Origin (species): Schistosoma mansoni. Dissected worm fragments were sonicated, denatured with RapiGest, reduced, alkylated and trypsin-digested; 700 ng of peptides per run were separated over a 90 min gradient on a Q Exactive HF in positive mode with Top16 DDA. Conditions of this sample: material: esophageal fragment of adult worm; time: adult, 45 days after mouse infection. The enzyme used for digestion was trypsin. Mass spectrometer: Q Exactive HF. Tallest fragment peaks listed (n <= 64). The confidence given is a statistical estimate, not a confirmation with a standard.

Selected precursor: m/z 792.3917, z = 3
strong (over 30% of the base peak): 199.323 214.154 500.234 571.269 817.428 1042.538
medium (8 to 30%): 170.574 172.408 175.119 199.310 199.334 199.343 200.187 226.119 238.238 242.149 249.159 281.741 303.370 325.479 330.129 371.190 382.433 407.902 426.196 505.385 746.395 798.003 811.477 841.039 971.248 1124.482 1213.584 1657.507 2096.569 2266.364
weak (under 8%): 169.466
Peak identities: 214.154 a2, 226.119 internal PQ, 242.149 b2, 330.129 internal EEA, 371.190 b3, 426.196 internal PQAE, 500.234 b4, 571.269 b5, 746.395 y6, 817.428 y7, 1042.538 y9
Putative IDs:
* [+57.0215]-AIEEAISYLDGNPQAEVEELK - weak, 40%
Neutral mass: 2374.153 Da